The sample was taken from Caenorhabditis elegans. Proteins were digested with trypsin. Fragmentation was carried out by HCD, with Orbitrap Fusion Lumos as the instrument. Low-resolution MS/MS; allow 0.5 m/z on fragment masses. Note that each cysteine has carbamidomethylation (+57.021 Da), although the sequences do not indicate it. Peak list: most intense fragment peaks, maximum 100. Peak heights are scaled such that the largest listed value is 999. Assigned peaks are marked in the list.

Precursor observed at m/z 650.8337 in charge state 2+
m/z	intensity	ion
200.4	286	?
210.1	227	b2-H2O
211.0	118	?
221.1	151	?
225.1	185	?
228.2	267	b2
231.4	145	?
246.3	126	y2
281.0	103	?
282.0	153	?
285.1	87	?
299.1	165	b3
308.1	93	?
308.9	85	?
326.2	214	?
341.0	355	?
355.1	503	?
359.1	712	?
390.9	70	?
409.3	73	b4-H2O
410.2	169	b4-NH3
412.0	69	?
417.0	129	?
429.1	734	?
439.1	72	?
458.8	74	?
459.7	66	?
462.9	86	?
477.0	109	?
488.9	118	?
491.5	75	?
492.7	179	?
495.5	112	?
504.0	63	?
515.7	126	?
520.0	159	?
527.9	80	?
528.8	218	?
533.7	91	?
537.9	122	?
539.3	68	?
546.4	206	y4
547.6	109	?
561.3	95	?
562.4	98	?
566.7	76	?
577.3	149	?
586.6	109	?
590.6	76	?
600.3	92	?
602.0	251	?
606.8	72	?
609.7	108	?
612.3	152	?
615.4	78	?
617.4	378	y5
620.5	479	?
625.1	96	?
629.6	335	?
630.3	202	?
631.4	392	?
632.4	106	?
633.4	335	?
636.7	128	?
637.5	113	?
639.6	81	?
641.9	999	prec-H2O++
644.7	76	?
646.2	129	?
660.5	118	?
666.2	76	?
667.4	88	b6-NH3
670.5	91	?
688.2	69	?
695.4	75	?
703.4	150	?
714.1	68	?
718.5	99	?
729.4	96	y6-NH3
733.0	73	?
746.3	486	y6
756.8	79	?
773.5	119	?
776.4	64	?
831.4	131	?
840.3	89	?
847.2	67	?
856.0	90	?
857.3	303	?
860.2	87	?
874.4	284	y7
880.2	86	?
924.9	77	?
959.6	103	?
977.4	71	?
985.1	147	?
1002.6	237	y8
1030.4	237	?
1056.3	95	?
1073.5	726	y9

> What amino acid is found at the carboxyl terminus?
Arginine (R)

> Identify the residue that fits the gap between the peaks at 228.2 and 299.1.
They sit 70.9 apart, and that matches alanine (A) (residue mass 71.0).

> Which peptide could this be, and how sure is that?
* QVAQQEAEK[Carbamyl]AR | 0.85

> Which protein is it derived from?
Mitochondrial prohibitin complex protein 1 (phb-1, Q9BKU4), residues 190 to 200.

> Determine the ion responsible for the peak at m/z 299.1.
The ion b3 accounts for m/z 299.1: the first 3 residues (QVA), charge 1+.

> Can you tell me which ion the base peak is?
The ion observed at m/z 641.9 is prec-H2O++. It represents the whole peptide after loss of water.